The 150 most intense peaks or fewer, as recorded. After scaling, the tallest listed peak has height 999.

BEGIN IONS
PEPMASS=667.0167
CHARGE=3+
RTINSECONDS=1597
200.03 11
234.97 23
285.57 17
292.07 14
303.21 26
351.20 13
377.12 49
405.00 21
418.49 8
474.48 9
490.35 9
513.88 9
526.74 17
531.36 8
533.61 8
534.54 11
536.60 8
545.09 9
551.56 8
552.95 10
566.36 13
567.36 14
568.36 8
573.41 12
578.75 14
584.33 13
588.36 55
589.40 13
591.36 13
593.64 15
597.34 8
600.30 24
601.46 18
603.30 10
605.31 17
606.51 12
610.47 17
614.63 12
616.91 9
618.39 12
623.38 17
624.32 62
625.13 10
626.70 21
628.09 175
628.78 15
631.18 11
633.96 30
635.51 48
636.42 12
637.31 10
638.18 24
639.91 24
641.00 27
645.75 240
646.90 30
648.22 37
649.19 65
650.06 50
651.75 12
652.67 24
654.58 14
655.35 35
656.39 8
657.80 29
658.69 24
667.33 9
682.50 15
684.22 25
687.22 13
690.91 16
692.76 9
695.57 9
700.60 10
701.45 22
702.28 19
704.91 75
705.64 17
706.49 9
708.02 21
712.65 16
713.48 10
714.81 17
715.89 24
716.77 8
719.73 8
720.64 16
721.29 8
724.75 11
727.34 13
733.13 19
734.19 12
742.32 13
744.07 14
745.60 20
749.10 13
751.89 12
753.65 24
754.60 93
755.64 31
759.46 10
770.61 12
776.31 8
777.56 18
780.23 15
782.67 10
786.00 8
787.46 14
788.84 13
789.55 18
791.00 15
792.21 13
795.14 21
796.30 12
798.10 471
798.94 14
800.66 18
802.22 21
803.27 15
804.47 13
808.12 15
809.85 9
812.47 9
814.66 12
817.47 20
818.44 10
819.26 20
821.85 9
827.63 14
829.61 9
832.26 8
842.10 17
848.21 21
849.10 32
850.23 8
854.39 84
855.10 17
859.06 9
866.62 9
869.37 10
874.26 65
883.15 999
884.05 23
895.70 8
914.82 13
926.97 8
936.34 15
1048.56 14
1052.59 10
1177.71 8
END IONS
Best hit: SM(ox)GISVNLEHDVIGIDRK - 99%
Mods: oxidation on M2
Elemental formula: C84H143N25O29S
Precursor error: +3.9 ppm
Matched intensity: 43%
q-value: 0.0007
Source protein: NADH oxidase (nox, Q4AAP9)
Neutral mass: 1998.028 Da
Order not fixed by the main ion series: S1-M2, N7-D11, G14-D16, R17-K18
Fragment annotation:
* 234.97 = b2
* 303.21 = y2
* 405.00 = b4
* 588.36 = y5
* 589.40 = y5+i
* 600.30 = b11(2+)
* 701.45 = y6
* 704.91 = y12(2+)
* 754.60 = y13(2+)
* 798.10 = y14(2+)
* 849.10 = b16(2+)
* 854.39 = y15(2+)
* 883.15 = y16(2+)

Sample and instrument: Organisms in this study: Mesomycoplasma hyopneumoniae J and Mesomycoplasma hyopneumoniae 7448. Peptides were generated by digestion with trypsin. Acquisition: CID on LTQ Orbitrap Elite. Expect fragment mass errors of up to 0.5 m/z.